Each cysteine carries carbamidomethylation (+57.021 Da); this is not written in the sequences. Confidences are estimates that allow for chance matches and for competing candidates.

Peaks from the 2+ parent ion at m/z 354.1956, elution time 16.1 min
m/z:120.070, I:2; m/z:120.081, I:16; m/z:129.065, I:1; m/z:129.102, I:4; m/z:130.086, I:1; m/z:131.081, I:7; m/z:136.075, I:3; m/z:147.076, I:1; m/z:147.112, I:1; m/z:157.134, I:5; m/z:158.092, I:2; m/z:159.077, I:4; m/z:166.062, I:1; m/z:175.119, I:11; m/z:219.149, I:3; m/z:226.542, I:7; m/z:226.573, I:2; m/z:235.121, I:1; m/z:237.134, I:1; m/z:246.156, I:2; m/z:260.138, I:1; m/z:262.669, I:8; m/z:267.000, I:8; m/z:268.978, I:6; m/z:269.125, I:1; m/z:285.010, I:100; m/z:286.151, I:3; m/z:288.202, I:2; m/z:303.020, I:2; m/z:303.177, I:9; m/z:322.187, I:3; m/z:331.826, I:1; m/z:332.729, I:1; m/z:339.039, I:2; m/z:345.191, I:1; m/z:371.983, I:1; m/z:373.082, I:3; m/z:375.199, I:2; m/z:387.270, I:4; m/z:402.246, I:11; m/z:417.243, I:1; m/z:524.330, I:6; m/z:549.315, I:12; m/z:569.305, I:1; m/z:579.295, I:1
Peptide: SAVFAGR
Match probability: 55%
Precursor neutral mass: 706.377 Da
Assigned peaks: F immonium = 120.081 | y5 = 549.315 | y1 = 175.119 | y3 = 303.177 | a2 = 131.081 | b2 = 159.077 | y3-NH3 = 286.151 | y1-NH3 = 158.092 | precursor-H2O²⁺ = 345.191

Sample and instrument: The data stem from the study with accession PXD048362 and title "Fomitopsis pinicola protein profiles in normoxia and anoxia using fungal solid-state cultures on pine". The sample was obtained from Fomitopsis pinicola. Proteins were subjected to digestion with trypsin. The data come from Orbitrap Exploris 480.